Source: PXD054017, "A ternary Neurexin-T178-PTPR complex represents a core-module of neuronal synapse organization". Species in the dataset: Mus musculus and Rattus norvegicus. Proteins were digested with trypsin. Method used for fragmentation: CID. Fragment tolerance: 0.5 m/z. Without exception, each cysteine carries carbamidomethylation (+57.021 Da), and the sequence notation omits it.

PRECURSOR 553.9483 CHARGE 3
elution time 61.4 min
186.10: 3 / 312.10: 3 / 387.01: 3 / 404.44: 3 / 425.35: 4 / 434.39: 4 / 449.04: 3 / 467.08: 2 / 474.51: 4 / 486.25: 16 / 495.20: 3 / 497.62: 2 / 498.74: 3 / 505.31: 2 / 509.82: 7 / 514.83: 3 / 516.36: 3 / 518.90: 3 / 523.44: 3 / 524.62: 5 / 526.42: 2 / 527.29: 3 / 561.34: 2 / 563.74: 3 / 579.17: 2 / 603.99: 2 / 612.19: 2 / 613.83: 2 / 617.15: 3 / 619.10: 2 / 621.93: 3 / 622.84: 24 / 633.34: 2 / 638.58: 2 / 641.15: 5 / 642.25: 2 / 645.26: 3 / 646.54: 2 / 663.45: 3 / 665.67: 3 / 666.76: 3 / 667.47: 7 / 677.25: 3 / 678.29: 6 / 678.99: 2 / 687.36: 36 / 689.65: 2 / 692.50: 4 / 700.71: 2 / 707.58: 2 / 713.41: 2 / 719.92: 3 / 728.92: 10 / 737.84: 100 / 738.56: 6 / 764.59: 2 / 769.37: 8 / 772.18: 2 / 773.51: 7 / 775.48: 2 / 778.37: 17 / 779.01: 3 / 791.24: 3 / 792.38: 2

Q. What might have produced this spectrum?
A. NATEFTESLELLHR - confident

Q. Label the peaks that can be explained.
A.
m/z 737.84: y12++
m/z 687.36: y11++
m/z 622.84: y10++
m/z 728.92: y12-H2O++
m/z 667.47: y5
m/z 186.10: b2

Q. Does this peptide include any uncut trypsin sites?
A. No missed sites.